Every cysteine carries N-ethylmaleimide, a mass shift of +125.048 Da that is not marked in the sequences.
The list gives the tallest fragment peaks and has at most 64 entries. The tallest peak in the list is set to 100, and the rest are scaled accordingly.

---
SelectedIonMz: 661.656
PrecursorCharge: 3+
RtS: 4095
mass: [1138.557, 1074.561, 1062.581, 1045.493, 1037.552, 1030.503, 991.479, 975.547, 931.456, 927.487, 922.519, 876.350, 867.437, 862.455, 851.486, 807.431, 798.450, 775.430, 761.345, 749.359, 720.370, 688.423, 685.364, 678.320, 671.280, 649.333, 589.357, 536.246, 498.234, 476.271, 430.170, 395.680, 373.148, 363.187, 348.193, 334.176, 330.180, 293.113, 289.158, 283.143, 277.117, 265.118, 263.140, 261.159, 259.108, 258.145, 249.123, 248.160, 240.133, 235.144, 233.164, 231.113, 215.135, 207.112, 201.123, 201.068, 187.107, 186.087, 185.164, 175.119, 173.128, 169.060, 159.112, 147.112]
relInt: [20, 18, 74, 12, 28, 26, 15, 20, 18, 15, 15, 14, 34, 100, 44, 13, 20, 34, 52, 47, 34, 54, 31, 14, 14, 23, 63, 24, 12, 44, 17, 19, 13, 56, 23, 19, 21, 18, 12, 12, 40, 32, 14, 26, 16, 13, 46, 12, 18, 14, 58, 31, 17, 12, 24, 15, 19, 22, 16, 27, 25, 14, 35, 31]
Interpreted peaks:
y1+: 147.112
b2-NH3+: 169.060
b2+: 186.087
y2-H2O+: 258.145
AYV internal: 334.176
y3+: 363.187
y4+: 476.271
y5+: 589.357
b5+: 671.280
y6+: 688.423
y7+: 851.486
y8+: 922.519
y9+: 1037.552
Leading candidate: GQKCEFQDAYVLLSEK
Match confidence: 99%
Modified residues: only the fixed ones
Elemental formula: C88H135N21O29S
Calculated mass: 1981.9455 Da
Bond coverage: 10 of 15
Probably mixed in: EYYFAITMER (2+, m/z 661.81): y1+ 175.119, b2+ 293.113, y4+ 536.246, y5+ 649.333, y6+ 720.370, y7+ 867.437, y8+ 1030.503

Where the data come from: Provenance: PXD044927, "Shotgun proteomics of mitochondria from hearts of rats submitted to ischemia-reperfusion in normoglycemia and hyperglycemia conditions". The sample analysed here came from Rattus norvegicus. The sample: material: cardiac mitochondria; treatment: ex vivo ischemia-reperfusion; medium: hyperglycemic Krebs-Henseleit buffer. The peptides come from proteins digested with trypsin. Acquired on Q Exactive HF.